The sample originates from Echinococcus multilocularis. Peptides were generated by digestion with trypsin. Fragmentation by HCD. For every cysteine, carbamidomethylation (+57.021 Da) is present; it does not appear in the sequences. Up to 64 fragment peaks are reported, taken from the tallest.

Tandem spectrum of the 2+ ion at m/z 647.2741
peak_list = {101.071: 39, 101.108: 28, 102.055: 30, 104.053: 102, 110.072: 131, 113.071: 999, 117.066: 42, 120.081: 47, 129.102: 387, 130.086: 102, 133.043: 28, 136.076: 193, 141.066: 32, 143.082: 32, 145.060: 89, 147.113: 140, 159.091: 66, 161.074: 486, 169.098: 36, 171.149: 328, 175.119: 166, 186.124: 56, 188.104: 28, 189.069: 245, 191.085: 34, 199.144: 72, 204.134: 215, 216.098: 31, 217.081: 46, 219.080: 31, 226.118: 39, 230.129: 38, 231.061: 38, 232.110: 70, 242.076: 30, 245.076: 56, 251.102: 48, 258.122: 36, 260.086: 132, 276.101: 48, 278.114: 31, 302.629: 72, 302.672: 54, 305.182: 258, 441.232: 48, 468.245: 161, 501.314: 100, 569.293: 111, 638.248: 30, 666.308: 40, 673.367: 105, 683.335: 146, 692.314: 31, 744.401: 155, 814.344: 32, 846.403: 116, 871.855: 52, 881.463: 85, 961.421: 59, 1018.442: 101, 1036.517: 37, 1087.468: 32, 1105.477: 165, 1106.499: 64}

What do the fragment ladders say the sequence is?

Since the precursor at m/z 647.2741 has charge 2+, its neutral mass is 1292.534 Da.

The y ladder begins at 19.018 (water plus a proton) and is read from the C-terminus:
y1 147.113: +128.095 = K
y2 204.134: +57.021 = G
y3 305.182: +101.048 = T
y4 468.245: +163.063 = Y
y5 569.293: +101.048 = T
y6 683.335: +114.042 = N
y7 846.403: +163.068 = Y
y8 961.421: +115.018 = D
y9 1018.442: +57.021 = G
y10 1105.477: +87.035 = S
How far from the last y ion to MH+? 188.06 = a gap consistent with G + M, or S + T

b fragments, read from the N-terminus, starting with one proton (1.007):
b2 189.069: +188.062 = a gap consistent with G + M, or S + T
b3 276.101: +87.032 = S

These steps get as far as <188.062>SGDYNTYTGK, leaving the gaps open.

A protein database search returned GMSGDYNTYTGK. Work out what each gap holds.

GM weighs 188.062, for the gap of 188.062.
The peptide's calculated mass is 1292.534 Da.

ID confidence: confident, 99%
Ion assignments: a2 (161.07); y1-H2O (129.10); y3 (305.18); b2 (189.07); y2 (204.13); imm(Y) (136.08); y10 (1105.48); y4 (468.25); y6 (683.34); y1 (147.11); SGD internal (260.09); y7 (846.40); y5 (569.29); y1-NH3 (130.09); imm(M) (104.05); y9 (1018.44); y8 (961.42); y2-H2O (186.12); b3 (276.10); y6-NH3 (666.31); y10-H2O (1087.47); SGD-H2O internal (242.08); imm(K) (101.11)